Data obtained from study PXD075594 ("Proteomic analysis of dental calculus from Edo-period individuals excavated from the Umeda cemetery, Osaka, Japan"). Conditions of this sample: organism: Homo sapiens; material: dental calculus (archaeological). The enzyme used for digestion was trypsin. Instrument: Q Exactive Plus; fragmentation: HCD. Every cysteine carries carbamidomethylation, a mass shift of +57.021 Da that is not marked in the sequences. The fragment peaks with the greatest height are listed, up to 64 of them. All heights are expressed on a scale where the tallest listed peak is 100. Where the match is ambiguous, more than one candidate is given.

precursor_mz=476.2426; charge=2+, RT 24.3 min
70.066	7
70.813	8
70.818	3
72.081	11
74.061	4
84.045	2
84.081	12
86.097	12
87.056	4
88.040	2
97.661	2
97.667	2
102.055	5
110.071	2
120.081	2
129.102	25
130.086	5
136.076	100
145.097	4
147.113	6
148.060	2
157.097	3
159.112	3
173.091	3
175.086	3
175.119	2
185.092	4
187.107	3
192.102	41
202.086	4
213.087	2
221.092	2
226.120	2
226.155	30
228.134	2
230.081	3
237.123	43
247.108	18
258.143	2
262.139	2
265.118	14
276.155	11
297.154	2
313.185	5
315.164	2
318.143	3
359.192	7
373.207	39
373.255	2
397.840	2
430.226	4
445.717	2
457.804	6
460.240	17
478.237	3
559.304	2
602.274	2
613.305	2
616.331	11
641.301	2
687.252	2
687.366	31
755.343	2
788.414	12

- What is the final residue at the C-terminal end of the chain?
  Glutamate [E].

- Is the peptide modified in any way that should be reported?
  No modification to report.

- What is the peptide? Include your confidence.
  YTAGVSPKE [0.99]

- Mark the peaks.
  - P immonium, 70.066
- V immonium, 72.081
- T immonium, 74.061
- E-18 immonium, 84.045
- K-17 immonium, 84.081
- E immonium, 102.055
- GV-28 internal, 129.102
- Y immonium, 136.076
- TA-28 internal, 145.097
- y1, 148.060
- GV internal, 157.097
- VS-28 internal, 159.112
- TA internal, 173.091
- SP internal, 185.092
- VS internal, 187.107
- PK internal, 226.155
- AGV internal, 228.134
- a2, 237.123
- b2-18, 247.108
- y2-18, 258.143
- b2, 265.118
- y2, 276.155
- SPK internal, 313.185
- AGVS internal, 315.164
- b3-18, 318.143
- y3, 373.207
- y4, 460.240
- y5, 559.304
- y6, 616.331
- y7, 687.366
- y8, 788.414

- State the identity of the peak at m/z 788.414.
  Assignment for m/z 788.414: y8, i.e. the last 8 residues (TAGVSPKE), charge 1+.

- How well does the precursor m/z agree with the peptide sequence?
  The theoretical m/z is 476.2427, which gives an error of -0.3 ppm.